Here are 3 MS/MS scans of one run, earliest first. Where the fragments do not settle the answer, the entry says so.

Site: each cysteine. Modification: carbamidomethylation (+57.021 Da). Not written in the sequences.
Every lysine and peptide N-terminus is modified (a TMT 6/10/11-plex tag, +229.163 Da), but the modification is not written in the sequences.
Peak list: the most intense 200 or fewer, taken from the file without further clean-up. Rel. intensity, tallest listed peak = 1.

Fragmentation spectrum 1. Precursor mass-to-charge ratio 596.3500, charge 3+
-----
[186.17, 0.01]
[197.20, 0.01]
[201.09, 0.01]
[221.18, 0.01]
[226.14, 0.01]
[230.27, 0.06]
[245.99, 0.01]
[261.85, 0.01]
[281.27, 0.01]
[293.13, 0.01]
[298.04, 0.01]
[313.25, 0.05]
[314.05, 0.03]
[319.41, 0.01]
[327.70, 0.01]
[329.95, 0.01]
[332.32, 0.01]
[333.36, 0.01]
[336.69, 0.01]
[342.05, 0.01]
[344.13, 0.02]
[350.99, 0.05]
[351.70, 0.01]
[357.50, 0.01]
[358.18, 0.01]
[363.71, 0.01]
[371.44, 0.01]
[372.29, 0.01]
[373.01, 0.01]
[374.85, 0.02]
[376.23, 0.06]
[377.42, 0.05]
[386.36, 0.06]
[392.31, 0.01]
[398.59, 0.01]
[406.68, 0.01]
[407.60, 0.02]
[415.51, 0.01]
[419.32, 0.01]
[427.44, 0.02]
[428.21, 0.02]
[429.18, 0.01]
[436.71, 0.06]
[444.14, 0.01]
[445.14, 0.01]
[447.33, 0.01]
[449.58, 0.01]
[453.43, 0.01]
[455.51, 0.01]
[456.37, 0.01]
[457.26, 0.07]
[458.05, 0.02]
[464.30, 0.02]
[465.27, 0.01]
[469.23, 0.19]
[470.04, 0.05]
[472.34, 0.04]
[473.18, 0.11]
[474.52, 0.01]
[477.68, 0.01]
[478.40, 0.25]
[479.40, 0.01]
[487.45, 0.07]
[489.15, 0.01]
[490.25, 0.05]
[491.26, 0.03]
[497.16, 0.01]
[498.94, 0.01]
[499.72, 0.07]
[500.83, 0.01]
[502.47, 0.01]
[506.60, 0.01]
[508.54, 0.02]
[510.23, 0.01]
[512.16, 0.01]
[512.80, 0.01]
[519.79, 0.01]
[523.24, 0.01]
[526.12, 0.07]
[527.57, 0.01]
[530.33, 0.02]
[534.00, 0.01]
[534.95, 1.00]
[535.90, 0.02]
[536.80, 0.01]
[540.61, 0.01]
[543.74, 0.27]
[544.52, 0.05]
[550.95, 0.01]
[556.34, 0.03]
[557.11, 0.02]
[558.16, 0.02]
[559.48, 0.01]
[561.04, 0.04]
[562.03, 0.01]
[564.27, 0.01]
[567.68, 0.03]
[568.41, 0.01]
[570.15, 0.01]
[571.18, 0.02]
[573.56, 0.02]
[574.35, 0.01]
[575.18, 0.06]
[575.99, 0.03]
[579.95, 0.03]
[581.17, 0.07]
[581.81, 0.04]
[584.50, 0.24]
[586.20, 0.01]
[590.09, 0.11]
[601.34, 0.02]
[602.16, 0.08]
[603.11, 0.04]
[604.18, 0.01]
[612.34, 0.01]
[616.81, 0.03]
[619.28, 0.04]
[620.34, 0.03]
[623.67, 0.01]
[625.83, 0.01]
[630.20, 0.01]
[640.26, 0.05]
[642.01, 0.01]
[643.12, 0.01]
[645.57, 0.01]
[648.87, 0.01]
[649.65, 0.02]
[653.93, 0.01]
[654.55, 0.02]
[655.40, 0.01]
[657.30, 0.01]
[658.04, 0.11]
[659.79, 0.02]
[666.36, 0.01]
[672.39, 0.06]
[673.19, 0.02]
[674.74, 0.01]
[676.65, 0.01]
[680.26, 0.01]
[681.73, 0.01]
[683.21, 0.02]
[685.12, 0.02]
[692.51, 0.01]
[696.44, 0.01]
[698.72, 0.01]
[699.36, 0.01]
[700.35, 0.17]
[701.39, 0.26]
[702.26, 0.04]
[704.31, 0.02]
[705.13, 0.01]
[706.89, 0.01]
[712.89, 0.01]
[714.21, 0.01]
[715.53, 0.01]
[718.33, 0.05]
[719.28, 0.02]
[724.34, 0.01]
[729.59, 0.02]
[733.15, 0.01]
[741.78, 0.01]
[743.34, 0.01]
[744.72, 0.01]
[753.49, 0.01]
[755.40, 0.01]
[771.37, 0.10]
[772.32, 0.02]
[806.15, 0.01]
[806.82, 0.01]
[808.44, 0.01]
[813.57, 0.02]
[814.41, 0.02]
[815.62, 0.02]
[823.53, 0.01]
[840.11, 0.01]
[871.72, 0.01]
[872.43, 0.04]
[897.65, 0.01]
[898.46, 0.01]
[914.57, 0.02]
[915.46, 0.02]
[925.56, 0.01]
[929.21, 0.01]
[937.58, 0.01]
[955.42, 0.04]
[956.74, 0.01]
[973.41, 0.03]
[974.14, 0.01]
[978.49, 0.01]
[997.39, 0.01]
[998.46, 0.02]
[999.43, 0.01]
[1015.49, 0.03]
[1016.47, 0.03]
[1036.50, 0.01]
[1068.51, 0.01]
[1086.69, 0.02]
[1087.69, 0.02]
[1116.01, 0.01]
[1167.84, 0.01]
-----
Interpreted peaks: -
Best candidate: no peptide assigned

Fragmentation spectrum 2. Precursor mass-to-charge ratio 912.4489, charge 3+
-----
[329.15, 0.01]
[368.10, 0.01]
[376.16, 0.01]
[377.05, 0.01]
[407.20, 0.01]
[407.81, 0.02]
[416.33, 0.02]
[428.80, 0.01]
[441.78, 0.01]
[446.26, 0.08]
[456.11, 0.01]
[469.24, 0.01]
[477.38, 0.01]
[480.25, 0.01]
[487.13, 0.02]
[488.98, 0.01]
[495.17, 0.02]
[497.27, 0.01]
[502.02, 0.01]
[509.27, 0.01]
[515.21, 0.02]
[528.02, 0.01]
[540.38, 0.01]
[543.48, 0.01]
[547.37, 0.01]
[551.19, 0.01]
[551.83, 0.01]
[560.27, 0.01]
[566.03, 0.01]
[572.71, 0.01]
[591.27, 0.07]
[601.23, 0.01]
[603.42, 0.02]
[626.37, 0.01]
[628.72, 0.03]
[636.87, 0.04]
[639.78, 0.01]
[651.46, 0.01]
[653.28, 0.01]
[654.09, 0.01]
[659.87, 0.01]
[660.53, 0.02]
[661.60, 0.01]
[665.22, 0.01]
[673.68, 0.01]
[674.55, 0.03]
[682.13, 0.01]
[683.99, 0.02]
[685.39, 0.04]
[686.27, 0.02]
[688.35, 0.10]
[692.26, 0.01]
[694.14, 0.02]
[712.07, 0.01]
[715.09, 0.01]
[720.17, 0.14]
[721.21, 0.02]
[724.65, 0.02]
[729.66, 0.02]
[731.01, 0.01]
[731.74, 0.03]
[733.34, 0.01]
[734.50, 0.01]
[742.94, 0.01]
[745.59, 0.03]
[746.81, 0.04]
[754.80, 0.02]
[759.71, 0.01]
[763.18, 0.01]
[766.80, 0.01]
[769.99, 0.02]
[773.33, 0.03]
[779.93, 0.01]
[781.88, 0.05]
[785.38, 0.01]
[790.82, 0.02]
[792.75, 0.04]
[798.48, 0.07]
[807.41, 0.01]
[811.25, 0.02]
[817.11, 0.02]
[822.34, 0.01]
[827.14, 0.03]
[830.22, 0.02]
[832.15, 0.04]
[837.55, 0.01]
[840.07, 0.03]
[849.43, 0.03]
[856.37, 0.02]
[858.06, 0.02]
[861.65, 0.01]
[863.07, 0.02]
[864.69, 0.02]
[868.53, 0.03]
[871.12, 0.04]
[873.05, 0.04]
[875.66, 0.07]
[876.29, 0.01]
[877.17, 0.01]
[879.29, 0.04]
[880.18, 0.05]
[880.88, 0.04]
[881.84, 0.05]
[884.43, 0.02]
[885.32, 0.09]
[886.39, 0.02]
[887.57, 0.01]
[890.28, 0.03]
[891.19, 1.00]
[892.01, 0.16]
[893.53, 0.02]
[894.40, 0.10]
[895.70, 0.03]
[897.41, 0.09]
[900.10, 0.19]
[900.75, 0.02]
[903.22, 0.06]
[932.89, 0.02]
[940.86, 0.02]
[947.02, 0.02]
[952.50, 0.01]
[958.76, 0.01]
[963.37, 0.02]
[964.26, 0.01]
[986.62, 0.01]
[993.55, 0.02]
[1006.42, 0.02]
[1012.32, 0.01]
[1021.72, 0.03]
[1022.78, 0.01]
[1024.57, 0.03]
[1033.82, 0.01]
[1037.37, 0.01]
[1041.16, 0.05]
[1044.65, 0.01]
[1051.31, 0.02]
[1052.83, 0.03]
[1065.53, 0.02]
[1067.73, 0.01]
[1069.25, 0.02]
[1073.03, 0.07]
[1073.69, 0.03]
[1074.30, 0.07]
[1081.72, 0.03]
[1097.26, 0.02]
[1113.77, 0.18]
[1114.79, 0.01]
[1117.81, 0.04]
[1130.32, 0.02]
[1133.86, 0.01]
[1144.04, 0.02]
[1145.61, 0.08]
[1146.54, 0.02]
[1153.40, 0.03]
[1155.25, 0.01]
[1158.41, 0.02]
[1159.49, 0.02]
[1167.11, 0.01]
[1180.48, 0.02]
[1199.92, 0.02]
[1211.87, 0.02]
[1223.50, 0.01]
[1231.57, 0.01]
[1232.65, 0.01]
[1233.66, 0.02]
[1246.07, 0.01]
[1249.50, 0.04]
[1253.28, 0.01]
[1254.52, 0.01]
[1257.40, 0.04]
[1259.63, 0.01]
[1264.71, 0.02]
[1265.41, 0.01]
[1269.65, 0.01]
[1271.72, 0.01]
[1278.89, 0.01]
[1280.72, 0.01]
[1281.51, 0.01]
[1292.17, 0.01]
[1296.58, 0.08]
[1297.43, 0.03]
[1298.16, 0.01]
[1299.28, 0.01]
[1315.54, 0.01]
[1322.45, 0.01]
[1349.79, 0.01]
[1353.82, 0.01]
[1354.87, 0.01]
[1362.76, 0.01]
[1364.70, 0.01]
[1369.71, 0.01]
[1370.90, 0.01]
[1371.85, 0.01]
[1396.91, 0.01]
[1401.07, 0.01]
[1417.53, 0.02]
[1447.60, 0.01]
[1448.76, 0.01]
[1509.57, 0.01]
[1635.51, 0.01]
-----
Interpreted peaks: 446.26 y4, 1296.58 y11, 1073.03 y19^2+, 591.27 b3, 720.17 b11^2+, 875.66 b14^2+, 1145.61 b18^2+, 1297.43 y11 isotope
Best candidate: FVDGLM(+15.99)IHSGDPVNYYVDTAVR, carrying a sodium ion in place of a proton (+21.982 Da) at an undetermined site
How sure: toss-up

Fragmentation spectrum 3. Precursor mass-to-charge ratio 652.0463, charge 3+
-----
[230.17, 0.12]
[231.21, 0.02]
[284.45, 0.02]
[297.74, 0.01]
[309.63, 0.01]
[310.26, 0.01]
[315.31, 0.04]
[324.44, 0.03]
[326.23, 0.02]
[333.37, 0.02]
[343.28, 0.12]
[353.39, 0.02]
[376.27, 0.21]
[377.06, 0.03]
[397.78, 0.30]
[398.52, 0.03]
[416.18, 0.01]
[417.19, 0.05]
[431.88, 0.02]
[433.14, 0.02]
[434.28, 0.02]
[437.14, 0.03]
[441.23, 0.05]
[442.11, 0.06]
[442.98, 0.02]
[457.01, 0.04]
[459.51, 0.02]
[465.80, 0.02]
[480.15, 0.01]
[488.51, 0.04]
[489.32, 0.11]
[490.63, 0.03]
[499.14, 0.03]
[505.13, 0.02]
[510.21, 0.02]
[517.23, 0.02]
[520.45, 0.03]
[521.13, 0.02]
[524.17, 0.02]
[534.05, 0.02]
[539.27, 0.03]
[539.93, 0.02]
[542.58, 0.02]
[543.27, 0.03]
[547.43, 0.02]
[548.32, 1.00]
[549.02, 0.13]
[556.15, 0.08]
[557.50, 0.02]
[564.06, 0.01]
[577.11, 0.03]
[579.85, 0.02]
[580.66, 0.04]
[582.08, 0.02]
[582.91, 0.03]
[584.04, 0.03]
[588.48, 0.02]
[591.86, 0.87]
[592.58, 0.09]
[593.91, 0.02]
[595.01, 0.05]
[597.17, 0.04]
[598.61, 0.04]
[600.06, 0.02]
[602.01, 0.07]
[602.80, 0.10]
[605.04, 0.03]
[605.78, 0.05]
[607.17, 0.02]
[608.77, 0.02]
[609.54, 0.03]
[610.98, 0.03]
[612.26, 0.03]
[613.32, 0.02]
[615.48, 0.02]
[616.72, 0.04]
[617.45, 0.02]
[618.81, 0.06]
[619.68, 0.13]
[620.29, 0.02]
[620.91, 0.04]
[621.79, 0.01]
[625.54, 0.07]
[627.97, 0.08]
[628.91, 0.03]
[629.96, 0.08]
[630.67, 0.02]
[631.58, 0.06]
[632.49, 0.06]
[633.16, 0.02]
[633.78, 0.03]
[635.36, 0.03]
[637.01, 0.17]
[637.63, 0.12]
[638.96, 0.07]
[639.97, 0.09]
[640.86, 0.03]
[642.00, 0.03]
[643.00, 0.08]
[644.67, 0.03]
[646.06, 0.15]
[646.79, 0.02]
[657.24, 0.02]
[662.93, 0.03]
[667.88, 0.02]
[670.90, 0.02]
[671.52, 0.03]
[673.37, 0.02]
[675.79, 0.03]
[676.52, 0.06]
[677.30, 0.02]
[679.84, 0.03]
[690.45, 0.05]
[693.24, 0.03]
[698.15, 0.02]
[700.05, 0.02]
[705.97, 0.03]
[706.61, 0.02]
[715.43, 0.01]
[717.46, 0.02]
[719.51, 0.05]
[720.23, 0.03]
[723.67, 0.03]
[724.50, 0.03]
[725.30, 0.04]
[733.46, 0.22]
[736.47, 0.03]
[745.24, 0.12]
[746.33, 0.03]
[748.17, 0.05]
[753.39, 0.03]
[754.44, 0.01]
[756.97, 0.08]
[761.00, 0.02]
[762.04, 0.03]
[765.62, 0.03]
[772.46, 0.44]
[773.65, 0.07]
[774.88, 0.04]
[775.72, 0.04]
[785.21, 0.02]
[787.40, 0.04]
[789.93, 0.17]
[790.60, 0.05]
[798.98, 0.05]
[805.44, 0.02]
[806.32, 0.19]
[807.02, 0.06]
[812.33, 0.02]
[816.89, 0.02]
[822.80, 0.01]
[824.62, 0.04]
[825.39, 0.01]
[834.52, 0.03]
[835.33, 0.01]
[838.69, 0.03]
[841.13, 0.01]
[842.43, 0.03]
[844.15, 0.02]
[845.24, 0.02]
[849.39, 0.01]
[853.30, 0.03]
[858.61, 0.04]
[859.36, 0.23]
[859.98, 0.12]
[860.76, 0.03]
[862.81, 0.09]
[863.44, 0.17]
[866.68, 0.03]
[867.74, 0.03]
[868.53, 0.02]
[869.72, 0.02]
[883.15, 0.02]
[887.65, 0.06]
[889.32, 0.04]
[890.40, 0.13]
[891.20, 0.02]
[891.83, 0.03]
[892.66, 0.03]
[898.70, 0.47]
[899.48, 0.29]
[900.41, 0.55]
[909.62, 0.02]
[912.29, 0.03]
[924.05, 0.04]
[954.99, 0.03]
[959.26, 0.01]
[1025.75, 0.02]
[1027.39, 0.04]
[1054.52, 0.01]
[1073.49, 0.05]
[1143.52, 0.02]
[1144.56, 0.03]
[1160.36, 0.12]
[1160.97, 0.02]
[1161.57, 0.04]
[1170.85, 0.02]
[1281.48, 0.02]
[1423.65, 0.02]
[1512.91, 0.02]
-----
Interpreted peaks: 376.27 y1, 489.32 y2, 772.46 y5, 548.32 y8^2+, 806.32 y13^2+, 343.28 b1, 556.15 b3, 859.36 b6, 591.86 b9^2+, 733.46 b12^2+, 789.93 b13^2+, 646.06 p-H2O^3+, 773.65 y5 isotope
Best candidate: IVNTSDVSDGILLK plus a sodium ion in place of a proton (+21.982 Da), site not determined
How sure: very likely
Source protein: Intermembrane lipid transfer protein VPS13C (Vps13c, Q8BX70)
Position in protein: 1492-1505
Taxon: Mus musculus

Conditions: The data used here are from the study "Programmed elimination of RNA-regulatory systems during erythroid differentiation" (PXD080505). Species listed for the study: Homo sapiens and Mus musculus. The study asks how the CTLH (GID) ubiquitin ligase complex, directed by YPEL5, eliminates RNA-regulatory proteins during late erythropoiesis. These runs are the 12 basic reversed-phase fractions of one TMT-multiplexed proteomics experiment on sorted blood reticulocytes, apparently comparing mice deficient in UBE2H or MAEA (CTLH pathway components) with controls. Protease for the digest: trypsin. Fragmentation: CID. Expect fragment mass errors of up to 0.5 m/z.